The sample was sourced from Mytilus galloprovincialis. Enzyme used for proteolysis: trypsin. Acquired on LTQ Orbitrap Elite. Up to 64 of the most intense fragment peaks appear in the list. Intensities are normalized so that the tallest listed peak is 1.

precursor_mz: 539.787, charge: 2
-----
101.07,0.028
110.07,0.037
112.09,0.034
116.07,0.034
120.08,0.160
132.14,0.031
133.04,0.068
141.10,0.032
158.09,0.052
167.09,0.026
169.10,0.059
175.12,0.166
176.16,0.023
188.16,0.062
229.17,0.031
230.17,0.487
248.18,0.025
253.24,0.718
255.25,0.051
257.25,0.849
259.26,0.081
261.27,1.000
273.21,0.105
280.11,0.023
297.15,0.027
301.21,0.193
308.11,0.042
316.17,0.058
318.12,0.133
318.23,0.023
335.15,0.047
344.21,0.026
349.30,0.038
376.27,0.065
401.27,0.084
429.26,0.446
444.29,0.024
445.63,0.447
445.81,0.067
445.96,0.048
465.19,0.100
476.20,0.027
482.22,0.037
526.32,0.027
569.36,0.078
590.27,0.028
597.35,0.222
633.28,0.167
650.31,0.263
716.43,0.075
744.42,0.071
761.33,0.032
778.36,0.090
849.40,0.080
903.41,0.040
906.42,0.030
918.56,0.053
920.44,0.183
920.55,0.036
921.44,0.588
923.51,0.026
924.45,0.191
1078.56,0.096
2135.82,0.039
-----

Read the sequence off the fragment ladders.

The precursor at m/z 539.787, charge 2+, has a neutral mass of 1077.559 Da.

y-ion series, C-terminus onward, starting at 19.018 (water plus a proton):
y1 175.12: +156.10 = R
y2 335.15: +160.03 = C(+57.02)
y3 482.22: +147.07 = F
y5 650.31: +168.09 = a gap, perhaps A + P
y6 778.36: +128.05 = Q
The whole peptide (MH+) lies 300.21 above the last y ion, matching A with the terminal +229.16

From the N-terminus, the b series, with one proton (1.007) as its origin:
b1 301.21: +300.20 = A with the terminal +229.16
b2 429.26: +128.05 = Q
b3 526.32: +97.06 = P
b4 597.35: +71.03 = A
b5 744.42: +147.07 = F
From the end of the b ladder to the whole peptide (MH+, less water): 316.14 = a gap, perhaps C(+57.02) + R

For the matched peptide, [+229.1629]-AQPAFC[+57.0215]R, the calculated mass is 1077.559 Da.

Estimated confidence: confident
Peak identities:
101.07 → immonium Q
112.09 → immonium R-NH3
120.08 → immonium F
133.04 → immonium C(cam)
158.09 → y1-NH3
175.12 → y1
230.17 → cleaved tag
273.21 → a1
297.15 → internal QPA
301.21 → b1
316.17 → internal PAF
318.12 → y2-NH3
335.15 → y2
401.27 → a2
429.26 → b2
465.19 → y3-NH3
476.20 → internal PAFC[+57.0215]
482.22 → y3
526.32 → b3
569.36 → a4
597.35 → b4
633.28 → y5-NH3
650.31 → y5
716.43 → a5
744.42 → b5
761.33 → y6-NH3
778.36 → y6
1078.56 → prec